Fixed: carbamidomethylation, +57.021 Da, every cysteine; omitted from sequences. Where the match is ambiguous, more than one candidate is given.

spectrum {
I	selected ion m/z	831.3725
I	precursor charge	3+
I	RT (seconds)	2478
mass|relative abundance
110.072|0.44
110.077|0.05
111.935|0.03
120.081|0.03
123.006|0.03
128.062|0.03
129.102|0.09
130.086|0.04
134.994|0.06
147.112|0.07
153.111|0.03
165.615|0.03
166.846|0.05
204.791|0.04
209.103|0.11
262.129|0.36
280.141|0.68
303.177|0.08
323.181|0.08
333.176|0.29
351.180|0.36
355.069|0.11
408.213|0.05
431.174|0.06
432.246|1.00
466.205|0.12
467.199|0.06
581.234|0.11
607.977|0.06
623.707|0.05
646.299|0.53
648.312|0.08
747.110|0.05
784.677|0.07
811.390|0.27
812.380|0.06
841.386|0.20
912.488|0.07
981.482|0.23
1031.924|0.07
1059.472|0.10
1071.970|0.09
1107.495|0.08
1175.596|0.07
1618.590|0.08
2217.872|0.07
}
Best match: AAHADDFIQEM(ox)EHGIYTDVGEK
Reliability: 99%
Chemical formula: C107H158N28O39S
Precursor error: -0.2 ppm
Share of listed intensity explained: 69%
Bonds covered: 11 of 21
Precursor neutral mass: 2491.096 Da
Fragment annotation: 110.07 imm H; 120.08 imm F; 129.10 y1-H2O; 130.09 y1-NH3; 147.11 y1; 209.10 internal AH; 262.13 b3-H2O; 280.14 b3; 323.18 a4; 333.18 y3; 351.18 b4; 432.25 y4; 466.21 b5; 581.23 b6; 648.31 y6; 811.39 y7; 841.39 b8; 981.48 y9; 1071.97 b19-NH3 2+

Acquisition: The sample analysed here came from Homo sapiens. Fragmentation was done with HCD.